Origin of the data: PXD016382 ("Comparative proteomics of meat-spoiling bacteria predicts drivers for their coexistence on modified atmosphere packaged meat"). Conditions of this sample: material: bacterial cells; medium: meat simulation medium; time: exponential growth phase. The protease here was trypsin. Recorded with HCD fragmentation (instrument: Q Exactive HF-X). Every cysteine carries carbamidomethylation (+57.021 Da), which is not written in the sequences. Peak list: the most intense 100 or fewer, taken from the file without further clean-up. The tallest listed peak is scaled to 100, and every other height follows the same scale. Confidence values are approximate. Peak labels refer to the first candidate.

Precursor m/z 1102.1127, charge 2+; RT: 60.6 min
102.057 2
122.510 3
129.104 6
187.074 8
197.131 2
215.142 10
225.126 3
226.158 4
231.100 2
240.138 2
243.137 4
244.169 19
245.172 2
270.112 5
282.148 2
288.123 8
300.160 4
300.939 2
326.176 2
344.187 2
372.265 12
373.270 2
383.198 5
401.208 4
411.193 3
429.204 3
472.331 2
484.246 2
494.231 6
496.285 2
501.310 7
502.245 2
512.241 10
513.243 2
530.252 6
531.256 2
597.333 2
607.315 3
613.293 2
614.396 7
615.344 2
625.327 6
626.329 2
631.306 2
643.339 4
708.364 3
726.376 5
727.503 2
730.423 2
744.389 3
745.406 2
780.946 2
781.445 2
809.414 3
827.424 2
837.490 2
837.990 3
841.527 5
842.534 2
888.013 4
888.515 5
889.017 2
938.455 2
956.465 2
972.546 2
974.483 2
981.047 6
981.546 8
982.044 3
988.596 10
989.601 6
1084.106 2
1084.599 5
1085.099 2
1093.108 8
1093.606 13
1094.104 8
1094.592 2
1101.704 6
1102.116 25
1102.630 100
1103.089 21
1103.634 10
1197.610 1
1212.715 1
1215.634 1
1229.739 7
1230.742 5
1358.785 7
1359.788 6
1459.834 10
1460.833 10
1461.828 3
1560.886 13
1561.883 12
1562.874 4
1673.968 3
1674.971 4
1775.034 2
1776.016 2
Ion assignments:
- 244.169: y2
- 372.265: y3
- 501.310: y4
- 614.396: y5
- 841.527: y7
- 988.596: y8
- 1229.739: y10
- 1358.785: y11
- 1459.834: y12
- 730.423: y12^2
- 1560.886: y13
- 780.946: y13^2
- 1673.968: y14
- 837.490: y14^2
- 1775.034: y15
- 888.013: y15^2
- 981.047: y17^2
- 243.137: b2
- 300.160: b3
- 429.204: b4
- 530.252: b5
- 643.339: b6
- 744.389: b7
- 974.483: b9
- 1215.634: b11
- 129.104: y1-18
- 226.158: y2-18
- 1212.715: y10-17
- 225.126: b2-18
- 282.148: b3-18
- 411.193: b4-18
- 512.241: b5-18
- 625.327: b6-18
- 726.376: b7-18
- 827.424: b8-18
- 956.465: b9-18
- 1197.610: b11-18
- 102.057: a1
- 215.142: a2
- 401.208: a4
- 615.344: a6
- 1093.108: prec-18^2
- 1093.606: prec-17^2
- 1102.116: prec^2
- 187.074: internal-GE
- 231.100: internal-ET
- 270.112: internal-GET-18
- 288.123: internal-GET
- 326.176: internal-ETL-18
- 344.187: internal-ETL
- 245.172: y2 isotope
- 373.270: y3 isotope
- 513.243: b5-18 isotope
- 531.256: b5 isotope
- 626.329: b6-18 isotope
- 781.445: y13^2 isotope
- 837.990: y14^2 isotope
- 842.534: y7 isotope
- 888.515: y15^2 isotope
- 889.017: y15^2 2nd isotope
- 981.546: y17^2 isotope
- 982.044: y17^2 2nd isotope
- 989.601: y8 isotope
- 1094.104: prec-17^2 isotope
- 1230.742: y10 isotope
- 1359.788: y11 isotope
- 1460.833: y12 isotope
- 1461.828: y12 2nd isotope
- 1561.883: y13 isotope
- 1562.874: y13 2nd isotope
- 1674.971: y14 isotope
Top hit: EIGETLTTEQIFNLLEKPK 0.99
PTMs: none | Calculated mass: 2202.1784 Da | Bond coverage: 14 of 18 | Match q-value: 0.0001 | Protein match: Arginine--tRNA ligase (argS, A0AAW9K761) | Residues: 14-32 | Observed mass: 2202.211 Da | Order not shown by the fragments: E1-I2, Q10-I11, N13-L14, P18-K19